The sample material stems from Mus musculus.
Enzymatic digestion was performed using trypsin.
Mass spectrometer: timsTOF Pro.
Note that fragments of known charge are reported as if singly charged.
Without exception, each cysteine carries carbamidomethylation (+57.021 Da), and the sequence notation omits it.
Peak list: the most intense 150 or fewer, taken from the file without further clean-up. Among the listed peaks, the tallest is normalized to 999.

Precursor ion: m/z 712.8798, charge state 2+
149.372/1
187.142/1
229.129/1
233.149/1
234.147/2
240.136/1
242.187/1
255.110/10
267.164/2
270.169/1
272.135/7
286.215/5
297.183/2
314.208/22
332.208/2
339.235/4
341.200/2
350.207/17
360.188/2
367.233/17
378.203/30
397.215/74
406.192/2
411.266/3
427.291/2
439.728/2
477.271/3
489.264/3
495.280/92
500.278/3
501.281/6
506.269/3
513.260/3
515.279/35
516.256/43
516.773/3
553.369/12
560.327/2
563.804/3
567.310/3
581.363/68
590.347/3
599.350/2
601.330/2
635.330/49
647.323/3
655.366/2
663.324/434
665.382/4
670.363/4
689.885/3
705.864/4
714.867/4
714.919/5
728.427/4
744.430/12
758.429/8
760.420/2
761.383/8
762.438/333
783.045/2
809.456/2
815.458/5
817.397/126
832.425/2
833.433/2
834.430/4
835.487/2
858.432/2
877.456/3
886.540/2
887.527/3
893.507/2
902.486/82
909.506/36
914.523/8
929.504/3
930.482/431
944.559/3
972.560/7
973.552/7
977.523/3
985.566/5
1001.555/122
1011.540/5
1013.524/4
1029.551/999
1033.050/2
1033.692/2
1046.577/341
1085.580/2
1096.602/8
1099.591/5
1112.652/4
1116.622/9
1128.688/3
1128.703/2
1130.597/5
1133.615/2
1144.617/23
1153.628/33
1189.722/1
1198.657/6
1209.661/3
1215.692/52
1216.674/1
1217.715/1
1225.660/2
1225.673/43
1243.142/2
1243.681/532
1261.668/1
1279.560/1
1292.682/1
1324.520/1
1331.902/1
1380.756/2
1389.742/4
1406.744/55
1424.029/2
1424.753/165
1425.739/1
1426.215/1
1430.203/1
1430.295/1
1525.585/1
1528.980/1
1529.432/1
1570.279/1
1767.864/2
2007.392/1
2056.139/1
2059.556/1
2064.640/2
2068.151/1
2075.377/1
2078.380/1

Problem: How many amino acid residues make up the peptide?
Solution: Length: 11 residues.

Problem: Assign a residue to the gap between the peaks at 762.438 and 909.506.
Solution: The gap equals 147.068 and corresponds to phenylalanine (F), which has a residue mass of 147.068.

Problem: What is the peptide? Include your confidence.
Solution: DRPFFPGLVK[+86.0368]Y (very likely, 90%)

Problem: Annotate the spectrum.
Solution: b2-NH3 = 255.110 | b2 = 272.135 | internal-VK[+86.0368] = 314.208 | internal-PGLV = 367.233 | y2-H2O = 378.203 | internal-LVK[+86.0368] = 427.291 | y3-H2O = 477.271 | y3 = 495.280 | b9-H2O^2 = 506.269 | b9^2 = 515.279 | b4 = 516.256 | internal-PGLVK[+86.0368] = 581.363 | a5 = 635.330 | y10^2 = 655.366 | b5 = 663.324 | y5 = 665.382 | y6 = 762.438 | b7 = 817.397 | a8 = 902.486 | y7 = 909.506 | b8 = 930.482 | a9 = 1001.555 | b9-H2O = 1011.540 | b9 = 1029.551 | y9 = 1153.628 | a10 = 1215.692 | b10-H2O = 1225.673 | b10 = 1243.681 | p = 1424.753

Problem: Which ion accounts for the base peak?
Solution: It is b9 at m/z 1029.551: the first 9 residues (DRPFFPGLV), charge 1+.